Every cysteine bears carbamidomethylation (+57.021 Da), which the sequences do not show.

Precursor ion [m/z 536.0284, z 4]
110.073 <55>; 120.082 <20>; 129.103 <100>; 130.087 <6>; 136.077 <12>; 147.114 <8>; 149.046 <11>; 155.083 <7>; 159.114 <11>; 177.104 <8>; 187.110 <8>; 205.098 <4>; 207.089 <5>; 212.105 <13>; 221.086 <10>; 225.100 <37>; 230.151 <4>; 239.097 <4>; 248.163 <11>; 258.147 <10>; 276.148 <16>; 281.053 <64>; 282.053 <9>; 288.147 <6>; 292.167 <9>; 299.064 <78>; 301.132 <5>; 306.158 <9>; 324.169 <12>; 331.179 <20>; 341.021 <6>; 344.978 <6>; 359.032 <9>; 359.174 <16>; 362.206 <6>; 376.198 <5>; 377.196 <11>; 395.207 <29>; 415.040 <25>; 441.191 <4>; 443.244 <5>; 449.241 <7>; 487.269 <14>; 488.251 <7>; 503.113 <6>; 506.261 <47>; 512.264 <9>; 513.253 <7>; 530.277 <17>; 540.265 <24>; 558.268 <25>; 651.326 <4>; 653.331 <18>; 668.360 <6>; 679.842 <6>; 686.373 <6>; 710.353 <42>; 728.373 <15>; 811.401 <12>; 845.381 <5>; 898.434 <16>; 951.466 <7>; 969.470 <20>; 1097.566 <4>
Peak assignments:
  147.114 y_1
  248.163 y_2
  362.206 y_3
  449.241 y_4
  506.261 y_5
  653.331 y_6
  710.353 y_7
  811.401 y_8
  898.434 y_9
  969.470 y_10
  1097.566 y_11
  651.326 y_13 2+
  679.842 y_14 2+
  728.373 y_15 2+
  225.100 b_2
  324.169 b_3
  395.207 b_4
  558.268 b_5
  686.373 b_6
  129.103 y_1-H2O
  130.087 y_1-NH3
  230.151 y_2-H2O
  488.251 y_5-H2O
  951.466 y_10-H2O
  207.089 b_2-H2O
  306.158 b_3-H2O
  377.196 b_4-H2O
  540.265 b_5-H2O
  668.360 b_6-H2O
  530.277 a_5
  155.083 int PG
  159.114 int SV-CO
  177.104 int GF-CO
  187.110 int SV
  205.098 int GF
  212.105 int PGG
  258.147 int SVA
  292.167 int YK
  359.174 int PGGF
  487.269 int PGGFK
  110.073 imm(H)
  120.082 imm(F)
  136.077 imm(Y)
Putative peptide: HSVAYKPGGFKASTGFGSNTK
How sure: 0.99
Calculated mass: 2140.0702 Da
Backbone bonds with an ion: 18 of 20
Protein: Claudin-18 (CLDN18, P56856)
Location: 216-236
Organism: Homo sapiens
Measured neutral mass: 2140.084 Da

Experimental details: Biological source: Homo sapiens. Fragmentation: HCD.